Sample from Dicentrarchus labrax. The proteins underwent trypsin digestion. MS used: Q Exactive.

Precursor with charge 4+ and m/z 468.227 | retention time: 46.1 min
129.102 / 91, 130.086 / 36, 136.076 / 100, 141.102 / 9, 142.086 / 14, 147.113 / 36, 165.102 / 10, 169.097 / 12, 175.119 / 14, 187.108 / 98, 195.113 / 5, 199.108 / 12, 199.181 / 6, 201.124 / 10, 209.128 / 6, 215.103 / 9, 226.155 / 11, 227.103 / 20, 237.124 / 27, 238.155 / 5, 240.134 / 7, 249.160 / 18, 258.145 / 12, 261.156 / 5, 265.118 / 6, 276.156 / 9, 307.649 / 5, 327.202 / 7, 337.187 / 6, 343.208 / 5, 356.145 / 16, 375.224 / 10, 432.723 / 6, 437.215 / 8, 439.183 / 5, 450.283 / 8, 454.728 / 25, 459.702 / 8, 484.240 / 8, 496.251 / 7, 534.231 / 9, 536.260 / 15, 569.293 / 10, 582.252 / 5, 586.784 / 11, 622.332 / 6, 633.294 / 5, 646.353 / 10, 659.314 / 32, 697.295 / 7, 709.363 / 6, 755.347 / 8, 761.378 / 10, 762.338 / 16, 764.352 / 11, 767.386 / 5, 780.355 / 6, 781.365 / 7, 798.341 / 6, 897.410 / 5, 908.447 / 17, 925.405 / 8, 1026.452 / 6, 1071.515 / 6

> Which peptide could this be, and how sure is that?
DVKPEETYFDRDVEK - almost certain, 99%

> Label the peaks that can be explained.
y1-H2O: 129.102
y1-NH3: 130.086
imm. Y: 136.076
y1: 147.113
a2: 187.108
internal-PE-CO: 199.108
b2: 215.103
internal-KP: 226.155
internal-PE: 227.103
internal-TY-CO: 237.124
y2-H2O: 258.145
internal-TY: 265.118
y2: 276.156
internal-PEE: 356.145
y3: 375.224
y7 2+: 454.728
internal-KPEE: 484.240
internal-FDRD: 534.231
y8 2+: 536.260
b5: 569.293
y9 2+: 586.784
y5: 646.353
y12-H2O 2+: 755.347
y6: 761.378
y12 2+: 764.352
y7: 908.447
y8: 1071.515
Probably mixed in: DLHSELSGDFRK [z=3] - y3 450.283, b5 582.252, y5 622.332, y6 709.363